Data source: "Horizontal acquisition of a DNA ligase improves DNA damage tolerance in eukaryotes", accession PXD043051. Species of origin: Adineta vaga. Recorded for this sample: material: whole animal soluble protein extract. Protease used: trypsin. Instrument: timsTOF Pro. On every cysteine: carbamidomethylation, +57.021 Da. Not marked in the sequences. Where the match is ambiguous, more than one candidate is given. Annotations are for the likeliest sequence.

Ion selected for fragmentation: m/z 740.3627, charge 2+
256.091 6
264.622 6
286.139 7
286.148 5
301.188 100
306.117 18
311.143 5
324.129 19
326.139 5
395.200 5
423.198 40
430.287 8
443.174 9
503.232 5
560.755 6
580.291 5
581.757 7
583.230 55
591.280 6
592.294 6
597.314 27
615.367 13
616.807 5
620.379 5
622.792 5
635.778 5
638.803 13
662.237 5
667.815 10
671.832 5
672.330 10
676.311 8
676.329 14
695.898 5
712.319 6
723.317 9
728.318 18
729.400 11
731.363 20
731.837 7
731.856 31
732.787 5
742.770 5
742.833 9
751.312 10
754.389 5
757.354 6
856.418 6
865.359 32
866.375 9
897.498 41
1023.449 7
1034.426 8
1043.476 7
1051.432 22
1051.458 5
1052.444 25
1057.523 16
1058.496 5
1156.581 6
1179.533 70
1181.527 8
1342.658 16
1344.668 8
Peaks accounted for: y3 at 301.188, b10 at 1179.533, b5 at 583.230, y8 at 897.498, b4 at 423.198, b8 at 865.359, p-NH3++ at 731.856, int. PANWK at 597.314, b9 at 1051.432, p-H2O++ at 731.363, b3 at 324.129, b3-H2O at 306.117, y12 at 1342.658, y9 at 1057.523, b11++ at 638.803, y5 at 615.367, y6 at 729.400, b7 at 751.312, b9-NH3 at 1034.426, b10-NH3++ at 581.757, a9 at 1023.449, int. GEV at 286.139, y10 at 1156.581, y12++ at 671.832, a4 at 395.200
Candidate: HGEVCPANWKPGK
P(correct): 99%
Molecular formula: C65H98N20O18S
Error: +1.3 ppm
Explained intensity: 68%
Bonds covered: 9 of 12
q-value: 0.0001
Precursor neutral mass: 1478.711 Da
Order taken from the database: G2-E3, P6-A7, G12-K13